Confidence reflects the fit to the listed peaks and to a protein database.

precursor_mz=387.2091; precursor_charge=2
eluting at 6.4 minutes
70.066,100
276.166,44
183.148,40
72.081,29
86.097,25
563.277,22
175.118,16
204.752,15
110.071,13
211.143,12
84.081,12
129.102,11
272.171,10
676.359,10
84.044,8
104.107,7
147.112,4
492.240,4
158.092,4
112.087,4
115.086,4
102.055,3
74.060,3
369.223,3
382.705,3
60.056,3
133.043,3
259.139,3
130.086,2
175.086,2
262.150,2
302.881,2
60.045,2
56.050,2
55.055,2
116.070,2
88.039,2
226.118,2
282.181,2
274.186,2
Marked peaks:
175.118 → y1 +R
276.166 → y2 +T
492.240 → y4 +TD
563.277 → y5 +A
676.359 → y6 +L
211.143 → b2 +PL
282.181 → b3 +A
158.092 → y1-NH3
259.139 → y2-NH3
183.148 → a2
70.066 → immonium P
74.060 → immonium T
86.097 → immonium L/I
88.039 → immonium D
112.087 → immonium R-NH3
Assignment: PLATDTR
How sure: confident
Precursor error: -5.5 ppm; Bond coverage: 5 of 6; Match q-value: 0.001; Protein match: Titin (Ttn, A2ASS6); Residues: 21811-21817; Taxon: Mus musculus; Cleavage: one end was not made by the enzyme

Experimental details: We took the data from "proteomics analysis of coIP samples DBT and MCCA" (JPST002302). The sample was obtained from Mus musculus. Recorded for this sample: genotype: wild type; treatment: anti-MCCA antibody pull-down. Digestion: trypsin. Instrument = Q Exactive; fragmentation = HCD.